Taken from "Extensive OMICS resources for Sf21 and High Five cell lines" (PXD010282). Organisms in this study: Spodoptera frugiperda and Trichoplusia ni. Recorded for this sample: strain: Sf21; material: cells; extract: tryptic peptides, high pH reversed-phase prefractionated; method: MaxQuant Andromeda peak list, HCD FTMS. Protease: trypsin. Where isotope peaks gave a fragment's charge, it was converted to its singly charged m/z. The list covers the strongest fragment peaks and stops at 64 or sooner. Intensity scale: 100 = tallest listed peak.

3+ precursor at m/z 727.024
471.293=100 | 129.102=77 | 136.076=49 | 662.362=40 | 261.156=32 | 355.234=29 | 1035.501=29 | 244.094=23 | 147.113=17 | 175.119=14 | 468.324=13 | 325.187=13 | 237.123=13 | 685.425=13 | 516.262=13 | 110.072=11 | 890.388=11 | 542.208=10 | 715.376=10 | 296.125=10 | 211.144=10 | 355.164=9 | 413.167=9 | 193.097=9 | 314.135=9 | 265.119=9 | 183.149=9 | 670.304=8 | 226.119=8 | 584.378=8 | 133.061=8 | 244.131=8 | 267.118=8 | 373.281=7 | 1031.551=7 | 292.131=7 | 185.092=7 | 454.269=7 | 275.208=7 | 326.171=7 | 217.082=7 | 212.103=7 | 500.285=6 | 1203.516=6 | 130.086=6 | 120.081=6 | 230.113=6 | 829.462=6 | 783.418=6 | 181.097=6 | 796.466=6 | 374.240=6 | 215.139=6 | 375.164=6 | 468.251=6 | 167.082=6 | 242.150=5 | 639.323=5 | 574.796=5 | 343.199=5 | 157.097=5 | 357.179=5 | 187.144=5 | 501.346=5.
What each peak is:
147.113,y1 +K
261.156,y2 +N
374.240,y3 +L
471.293,y4 +P
584.378,y5 +I
685.425,y6 +T
890.388,b8
1203.516,b11 +PSE
129.102,y1-H2O
130.086,y1-NH3
244.131,y2-NH3
454.269,y4-NH3
193.097,a2
296.125,int(EPS-H2O)
314.135,int(EPS)
325.187,int(PLN)
343.199,int(QTI)
413.167,int(PAN[Deamidated]E)
542.208,int(PAN[Deamidated]EE)
136.076,immonium Y
Peptide candidates:
#1 GYKPAN[Deamidated]EEPSEYQTIPLNK (80%)
Observed mass: 2178.050 Da